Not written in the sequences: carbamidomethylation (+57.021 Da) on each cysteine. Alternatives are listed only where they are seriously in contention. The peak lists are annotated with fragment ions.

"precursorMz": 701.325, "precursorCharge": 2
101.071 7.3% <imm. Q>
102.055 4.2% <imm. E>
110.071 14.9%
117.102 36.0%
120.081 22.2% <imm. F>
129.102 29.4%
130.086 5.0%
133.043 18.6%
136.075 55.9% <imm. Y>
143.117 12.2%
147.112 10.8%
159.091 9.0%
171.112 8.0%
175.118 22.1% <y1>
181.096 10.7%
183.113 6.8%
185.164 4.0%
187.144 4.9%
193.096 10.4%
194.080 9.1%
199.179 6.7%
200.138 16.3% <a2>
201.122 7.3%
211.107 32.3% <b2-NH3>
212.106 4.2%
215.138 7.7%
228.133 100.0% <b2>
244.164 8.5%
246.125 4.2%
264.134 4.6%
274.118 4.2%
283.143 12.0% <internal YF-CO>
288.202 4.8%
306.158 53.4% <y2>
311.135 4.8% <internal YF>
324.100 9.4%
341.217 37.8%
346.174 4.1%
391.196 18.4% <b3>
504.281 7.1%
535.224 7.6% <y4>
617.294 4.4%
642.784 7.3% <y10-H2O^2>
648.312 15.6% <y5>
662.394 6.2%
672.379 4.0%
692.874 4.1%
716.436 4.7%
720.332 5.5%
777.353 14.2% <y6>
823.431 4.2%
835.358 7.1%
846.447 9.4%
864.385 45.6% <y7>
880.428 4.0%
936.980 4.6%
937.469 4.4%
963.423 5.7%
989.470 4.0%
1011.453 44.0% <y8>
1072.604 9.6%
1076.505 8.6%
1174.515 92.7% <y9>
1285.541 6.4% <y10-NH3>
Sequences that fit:
1. VQYFSELNDMR	0.99
Modifications: none; Elemental formula: C61H92N16O20S; Matched intensity: 60%; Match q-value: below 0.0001; Measured neutral mass: 1400.635 Da
Apparently also in the isolation window: GLCGGEIVIYPPK (2+, m/z 701.87): y1 147.112, b2 171.112, y2 244.164, y3 341.217, y4 504.281, y6 716.436, y10 1072.604

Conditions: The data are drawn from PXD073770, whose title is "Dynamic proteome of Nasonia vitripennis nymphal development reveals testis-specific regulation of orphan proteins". Sample species: Nasonia vitripennis. Protein cleavage by trypsin. These spectra were measured on Q Exactive HF.